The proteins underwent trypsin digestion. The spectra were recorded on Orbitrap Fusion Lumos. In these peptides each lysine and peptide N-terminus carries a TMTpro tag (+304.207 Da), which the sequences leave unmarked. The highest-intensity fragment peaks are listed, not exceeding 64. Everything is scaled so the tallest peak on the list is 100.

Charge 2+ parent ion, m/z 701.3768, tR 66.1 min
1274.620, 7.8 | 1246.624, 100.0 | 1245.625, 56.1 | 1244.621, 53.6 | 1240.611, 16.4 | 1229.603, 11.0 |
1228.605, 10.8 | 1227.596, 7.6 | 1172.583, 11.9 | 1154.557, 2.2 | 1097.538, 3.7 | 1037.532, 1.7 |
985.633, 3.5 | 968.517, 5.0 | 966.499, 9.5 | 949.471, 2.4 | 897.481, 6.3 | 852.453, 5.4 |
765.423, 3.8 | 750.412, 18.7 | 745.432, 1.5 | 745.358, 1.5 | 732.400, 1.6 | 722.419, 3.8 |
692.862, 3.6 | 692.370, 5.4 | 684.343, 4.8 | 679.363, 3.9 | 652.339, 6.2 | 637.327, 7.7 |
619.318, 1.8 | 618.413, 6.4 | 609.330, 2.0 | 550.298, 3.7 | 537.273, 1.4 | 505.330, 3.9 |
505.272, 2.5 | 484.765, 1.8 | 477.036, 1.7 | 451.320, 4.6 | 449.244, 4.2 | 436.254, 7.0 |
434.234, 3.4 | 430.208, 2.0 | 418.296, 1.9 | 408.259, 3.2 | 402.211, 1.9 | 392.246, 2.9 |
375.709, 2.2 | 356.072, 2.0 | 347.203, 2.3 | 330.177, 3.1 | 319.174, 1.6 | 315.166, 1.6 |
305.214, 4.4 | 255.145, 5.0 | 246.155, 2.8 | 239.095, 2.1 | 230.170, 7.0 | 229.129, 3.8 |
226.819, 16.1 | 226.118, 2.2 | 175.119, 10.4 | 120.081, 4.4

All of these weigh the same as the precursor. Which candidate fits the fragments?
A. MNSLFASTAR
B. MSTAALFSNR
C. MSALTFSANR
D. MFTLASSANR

A fits best. Series b and y, matched ions: 15 for A, 3 for B, 3 for C and 3 for D.

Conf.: 0.99
Interpreted peaks:
  120.08 immonium F
  175.12 y(1)+
  229.13 y(2)-NH3+
  246.16 y(2)+
  305.21 tag ion
  315.17 internal-NSL
  330.18 y(3)-NH3+
  347.20 y(3)+
  408.26 a(1)+
  434.23 y(4)+
  436.25 b(1)+
  505.27 y(5)+
  550.30 b(2)+
  609.33 a(3)+
  619.32 b(3)-H2O+
  637.33 b(3)+
  652.34 y(6)+
  692.37 parent-H2O++
  692.86 parent-NH3++
  722.42 a(4)+
  732.40 b(4)-H2O+
  750.41 b(4)+
  765.42 y(7)+
  852.45 y(8)+
  897.48 b(5)+
  949.47 y(9)-NH3+
  966.50 y(9)+
  968.52 b(6)+
  1037.53 b(7)-H2O+